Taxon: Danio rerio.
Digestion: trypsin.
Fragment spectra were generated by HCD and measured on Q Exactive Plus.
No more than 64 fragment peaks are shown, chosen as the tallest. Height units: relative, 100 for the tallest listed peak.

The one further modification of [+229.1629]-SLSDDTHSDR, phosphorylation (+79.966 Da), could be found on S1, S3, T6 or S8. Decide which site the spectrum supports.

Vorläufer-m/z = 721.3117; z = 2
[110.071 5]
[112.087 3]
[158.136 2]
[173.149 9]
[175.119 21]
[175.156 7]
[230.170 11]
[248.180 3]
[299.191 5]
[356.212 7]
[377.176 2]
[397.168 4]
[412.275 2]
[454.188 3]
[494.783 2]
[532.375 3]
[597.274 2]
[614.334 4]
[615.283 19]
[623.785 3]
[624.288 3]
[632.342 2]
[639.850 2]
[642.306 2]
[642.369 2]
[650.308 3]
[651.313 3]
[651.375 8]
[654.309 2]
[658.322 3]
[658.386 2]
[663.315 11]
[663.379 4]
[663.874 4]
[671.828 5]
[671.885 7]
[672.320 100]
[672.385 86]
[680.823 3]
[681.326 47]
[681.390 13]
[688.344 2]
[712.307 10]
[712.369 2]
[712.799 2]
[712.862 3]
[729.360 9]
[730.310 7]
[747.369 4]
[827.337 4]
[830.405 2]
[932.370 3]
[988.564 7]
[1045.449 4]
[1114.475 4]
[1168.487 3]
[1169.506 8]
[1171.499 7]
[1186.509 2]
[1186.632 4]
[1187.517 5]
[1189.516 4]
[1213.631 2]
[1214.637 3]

Site assignment: S1 ([+229.1629]-S[+79.9663]LSDDTHSDR). The assignment to S1 agrees with b1+ at 397.168, y8+ at 932.370 and y9+ at 1045.449, while the assignment to S3 does not. What is seen for y5+ at 615.283, y6+ at 730.310 and y9+ at 1045.449 fits S1 and does not fit T6. Compatible with y5+ at 615.283, y6+ at 730.310 and y9+ at 1045.449: S1. Not compatible: S8.

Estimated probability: 0.99
Fragment annotation:
immonium H: 110.071
immonium R-NH3: 112.087
y1+: 175.119
tag ion: 230.170
y3+: 377.176
b1+: 397.168
b2-H3PO4+: 412.275
b4-H3PO4+: 614.334
y5+: 615.283
parent-H3PO4++: 672.320
b4+: 712.307
parent-NH3++: 712.799
b5-H3PO4+: 729.360
y6+: 730.310
b5+: 827.337
b6-H3PO4+: 830.405
y8+: 932.370
y9+: 1045.449